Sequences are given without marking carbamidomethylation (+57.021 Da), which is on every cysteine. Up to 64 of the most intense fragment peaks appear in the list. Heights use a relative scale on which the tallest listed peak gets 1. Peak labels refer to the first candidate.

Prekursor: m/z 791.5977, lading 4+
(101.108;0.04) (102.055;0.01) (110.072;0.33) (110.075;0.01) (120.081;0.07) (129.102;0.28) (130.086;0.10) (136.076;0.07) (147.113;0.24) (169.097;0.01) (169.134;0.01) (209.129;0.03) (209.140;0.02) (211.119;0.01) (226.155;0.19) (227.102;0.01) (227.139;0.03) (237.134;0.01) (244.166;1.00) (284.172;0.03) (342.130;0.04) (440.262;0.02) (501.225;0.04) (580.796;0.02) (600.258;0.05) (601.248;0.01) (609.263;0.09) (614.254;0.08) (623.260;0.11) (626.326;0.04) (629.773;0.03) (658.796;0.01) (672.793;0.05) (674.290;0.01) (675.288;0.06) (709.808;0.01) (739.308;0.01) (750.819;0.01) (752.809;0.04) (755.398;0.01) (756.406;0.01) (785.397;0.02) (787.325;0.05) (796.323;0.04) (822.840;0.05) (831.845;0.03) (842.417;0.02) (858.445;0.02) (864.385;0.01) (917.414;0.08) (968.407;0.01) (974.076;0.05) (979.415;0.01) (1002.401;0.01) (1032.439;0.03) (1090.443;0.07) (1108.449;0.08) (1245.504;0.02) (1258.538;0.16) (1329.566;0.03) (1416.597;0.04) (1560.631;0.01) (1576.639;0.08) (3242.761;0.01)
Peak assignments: 244.166 (y2); 110.072 (H immonium); 129.102 (y1-H2O); 147.113 (y1); 226.155 (y2-H2O); 623.260 (b11(2+)); 130.086 (y1-NH3); 1108.449 (b10); 614.254 (b11-H2O(2+)); 120.081 (F immonium); 1090.443 (b10-H2O); 787.325 (b14-H2O(2+)); 672.793 (b12(2+)); 822.840 (b15-H2O(2+)); 974.076 (b26(3+)); 752.809 (b13(2+)); 101.108 (K immonium); 796.323 (b14(2+)); 342.130 (internal PED); 227.139 (y2-NH3); 831.845 (b15(2+)); 580.796 (y10(2+)); 1245.504 (b11); 209.140 (internal HV-CO); 227.102 (internal PE); 237.134 (internal HV); 1002.401 (b18(2+)); 169.097 (internal AP); 102.055 (a1)
Shortlist: {"EN(deam)GGDRETFTHVCSAPEDIECRAATDPK": "likely, 80%"}
Neutral mass: 3162.362 Da

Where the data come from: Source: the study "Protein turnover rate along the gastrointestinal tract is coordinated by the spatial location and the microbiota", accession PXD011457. Sample source (organism): Mus musculus. Proteolytic enzyme: trypsin. Acquired with HCD fragmentation.